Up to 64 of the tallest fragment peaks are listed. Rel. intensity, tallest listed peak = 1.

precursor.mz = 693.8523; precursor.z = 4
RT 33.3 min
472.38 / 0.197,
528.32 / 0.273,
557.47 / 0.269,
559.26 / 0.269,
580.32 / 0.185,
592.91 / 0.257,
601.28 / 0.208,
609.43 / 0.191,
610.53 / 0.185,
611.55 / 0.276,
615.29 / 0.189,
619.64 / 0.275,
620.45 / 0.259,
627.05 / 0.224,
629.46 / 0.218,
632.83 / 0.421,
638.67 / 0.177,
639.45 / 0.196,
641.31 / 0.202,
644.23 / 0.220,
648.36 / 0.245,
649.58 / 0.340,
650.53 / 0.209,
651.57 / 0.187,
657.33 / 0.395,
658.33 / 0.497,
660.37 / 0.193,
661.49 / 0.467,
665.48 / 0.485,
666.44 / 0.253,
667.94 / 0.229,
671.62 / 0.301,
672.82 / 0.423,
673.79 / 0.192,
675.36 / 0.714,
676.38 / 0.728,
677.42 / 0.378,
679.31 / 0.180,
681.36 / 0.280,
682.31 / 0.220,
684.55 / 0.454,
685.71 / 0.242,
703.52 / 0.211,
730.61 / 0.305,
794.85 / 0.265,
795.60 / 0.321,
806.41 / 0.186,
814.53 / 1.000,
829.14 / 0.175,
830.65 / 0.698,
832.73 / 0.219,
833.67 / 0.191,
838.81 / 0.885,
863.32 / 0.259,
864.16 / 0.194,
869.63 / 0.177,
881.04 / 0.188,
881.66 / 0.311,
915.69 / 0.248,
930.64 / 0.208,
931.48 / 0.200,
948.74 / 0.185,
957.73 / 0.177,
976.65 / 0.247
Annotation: b8 2+ at 472.38; b10 2+ at 557.47; b11 2+ at 592.91; b12 2+ at 657.33; y12 2+ at 672.82; y6 at 703.52; y13 2+ or y20 3+ at 730.61; y14 2+ at 794.85; b15 2+ at 829.14; y15 2+ at 830.65; y17 2+ at 915.69
Sequences that fit:
* MKARPFPDGLAEDIDKGEVSARQEL [99%]
Formula: C119H194N34O40S
Theoretical neutral mass: 2771.3912 Da
Protein: Elongation factor 2 (EEF2, P13639)
Position in protein: 604-628
Protein's organism: Homo sapiens
Measured neutral mass: 2771.380 Da

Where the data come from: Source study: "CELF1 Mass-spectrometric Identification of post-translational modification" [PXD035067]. The biological material was derived from Homo sapiens. Proteolysis: chymotrypsin. MS/MS on Orbitrap Fusion Lumos, fragmentation by CID. Expect fragment mass errors of up to 0.5 m/z.